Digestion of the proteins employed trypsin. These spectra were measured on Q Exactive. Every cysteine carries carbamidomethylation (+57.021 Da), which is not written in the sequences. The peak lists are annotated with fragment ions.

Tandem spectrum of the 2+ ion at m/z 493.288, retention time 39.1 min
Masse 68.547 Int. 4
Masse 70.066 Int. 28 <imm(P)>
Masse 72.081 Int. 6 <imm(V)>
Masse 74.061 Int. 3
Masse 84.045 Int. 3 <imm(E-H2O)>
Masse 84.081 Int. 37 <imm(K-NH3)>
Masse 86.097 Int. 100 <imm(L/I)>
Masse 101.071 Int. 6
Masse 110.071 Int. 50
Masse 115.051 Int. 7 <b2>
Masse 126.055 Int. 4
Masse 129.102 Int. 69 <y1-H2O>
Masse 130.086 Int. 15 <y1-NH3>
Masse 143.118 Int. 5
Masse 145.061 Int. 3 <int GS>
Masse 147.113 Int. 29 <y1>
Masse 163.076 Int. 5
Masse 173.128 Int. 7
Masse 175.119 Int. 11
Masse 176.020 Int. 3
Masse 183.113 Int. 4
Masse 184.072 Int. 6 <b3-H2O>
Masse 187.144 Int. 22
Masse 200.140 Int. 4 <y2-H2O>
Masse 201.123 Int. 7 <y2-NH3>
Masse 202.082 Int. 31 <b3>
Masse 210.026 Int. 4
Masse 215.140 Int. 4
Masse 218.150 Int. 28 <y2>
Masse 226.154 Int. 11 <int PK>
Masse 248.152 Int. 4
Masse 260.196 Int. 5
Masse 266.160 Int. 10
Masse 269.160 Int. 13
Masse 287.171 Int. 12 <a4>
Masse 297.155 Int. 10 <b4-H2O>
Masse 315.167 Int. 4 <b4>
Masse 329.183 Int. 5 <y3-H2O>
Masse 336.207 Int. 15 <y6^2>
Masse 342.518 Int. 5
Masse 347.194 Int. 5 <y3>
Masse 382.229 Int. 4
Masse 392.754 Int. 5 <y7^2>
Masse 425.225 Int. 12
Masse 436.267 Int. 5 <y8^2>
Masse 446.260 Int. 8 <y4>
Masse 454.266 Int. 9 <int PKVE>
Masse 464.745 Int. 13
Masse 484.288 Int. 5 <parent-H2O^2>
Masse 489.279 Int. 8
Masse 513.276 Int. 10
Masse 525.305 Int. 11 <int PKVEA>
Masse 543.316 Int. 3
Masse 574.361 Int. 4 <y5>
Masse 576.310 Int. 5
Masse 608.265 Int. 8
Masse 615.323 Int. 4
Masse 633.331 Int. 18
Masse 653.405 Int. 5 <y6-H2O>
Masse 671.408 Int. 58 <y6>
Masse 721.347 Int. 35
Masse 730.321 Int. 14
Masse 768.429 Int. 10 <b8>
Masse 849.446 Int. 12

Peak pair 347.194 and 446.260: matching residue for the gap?
The difference is 99.066, which corresponds to valine (V), residue mass 99.068.

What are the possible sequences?
GGSLPKVEAK
Probability: 0.99

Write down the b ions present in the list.
b2, b3, b4 and b8.